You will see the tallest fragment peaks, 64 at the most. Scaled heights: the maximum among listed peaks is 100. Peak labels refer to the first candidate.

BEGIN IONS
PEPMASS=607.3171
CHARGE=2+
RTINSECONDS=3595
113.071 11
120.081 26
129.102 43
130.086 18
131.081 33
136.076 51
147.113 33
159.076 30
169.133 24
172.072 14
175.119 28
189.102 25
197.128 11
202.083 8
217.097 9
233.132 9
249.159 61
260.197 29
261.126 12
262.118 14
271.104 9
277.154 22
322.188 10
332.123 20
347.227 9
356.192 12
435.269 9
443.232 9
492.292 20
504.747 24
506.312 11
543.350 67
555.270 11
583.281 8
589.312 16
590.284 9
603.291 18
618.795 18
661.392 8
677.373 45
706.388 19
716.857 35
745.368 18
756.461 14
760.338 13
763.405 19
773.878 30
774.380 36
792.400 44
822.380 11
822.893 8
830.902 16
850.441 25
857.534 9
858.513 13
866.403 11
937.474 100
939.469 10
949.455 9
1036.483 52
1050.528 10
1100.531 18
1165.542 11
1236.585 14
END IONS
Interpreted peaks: 175.12 -> y1 | 706.39 -> y6 | 763.41 -> y7 | 850.44 -> y8 | 937.47 -> y9 | 1100.53 -> y10 | 277.15 -> b2 | 249.16 -> a2 | 136.08 -> imm. Y
Match: IYSSGPGLYTR (firm, 99%)
Matched intensity: 25%
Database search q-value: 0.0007
Measured neutral mass: 1212.620 Da

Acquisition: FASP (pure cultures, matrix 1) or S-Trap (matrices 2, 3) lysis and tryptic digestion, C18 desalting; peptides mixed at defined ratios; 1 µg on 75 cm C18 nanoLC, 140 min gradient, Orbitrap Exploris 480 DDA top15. Protein cleavage by trypsin. Instrument and fragmentation method: Orbitrap Exploris 480, HCD.